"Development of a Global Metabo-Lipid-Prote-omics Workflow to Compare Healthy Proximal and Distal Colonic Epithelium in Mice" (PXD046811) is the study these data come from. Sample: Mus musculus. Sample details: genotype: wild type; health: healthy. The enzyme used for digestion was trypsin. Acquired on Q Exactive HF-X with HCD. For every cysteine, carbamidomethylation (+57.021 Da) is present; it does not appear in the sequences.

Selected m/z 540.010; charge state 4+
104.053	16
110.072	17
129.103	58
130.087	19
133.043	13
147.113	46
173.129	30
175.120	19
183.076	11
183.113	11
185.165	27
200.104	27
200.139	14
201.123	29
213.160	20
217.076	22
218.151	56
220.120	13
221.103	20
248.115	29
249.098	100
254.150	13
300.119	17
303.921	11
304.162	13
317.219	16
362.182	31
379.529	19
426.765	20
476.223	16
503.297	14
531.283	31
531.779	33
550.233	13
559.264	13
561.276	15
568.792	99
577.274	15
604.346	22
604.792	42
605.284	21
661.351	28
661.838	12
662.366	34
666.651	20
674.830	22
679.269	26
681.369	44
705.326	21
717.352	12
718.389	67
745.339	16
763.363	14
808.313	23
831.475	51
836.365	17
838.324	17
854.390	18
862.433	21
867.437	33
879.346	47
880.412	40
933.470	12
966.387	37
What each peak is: 147.113 y(1); 561.276 y(12)²⁺; 604.792 y(13)²⁺; 705.326 b(6); 836.365 b(7); 129.103 y(1)-H2O; 130.087 y(1)-NH3; 104.053 imm(M); 133.043 imm(C(cam))
Putative IDs: {"SKDTCIMISGESGAGKTEASK": 0.90}
Elemental formula: C86H149N25O35S2
Cleavages seen: 5 of 20
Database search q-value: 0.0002
From protein: Unconventional myosin-Id (Myo1d, Q5SYD0)
Species: Mus musculus
Precursor neutral mass: 2156.011 Da
Likely also present: LSAEEMDER, 2+, precursor 540.24. Ions: 175.120 y(1); 201.123 b(2); 304.162 y(2); 550.233 y(4); 679.269 y(5); 808.313 y(6); 879.346 y(7); 966.387 y(8)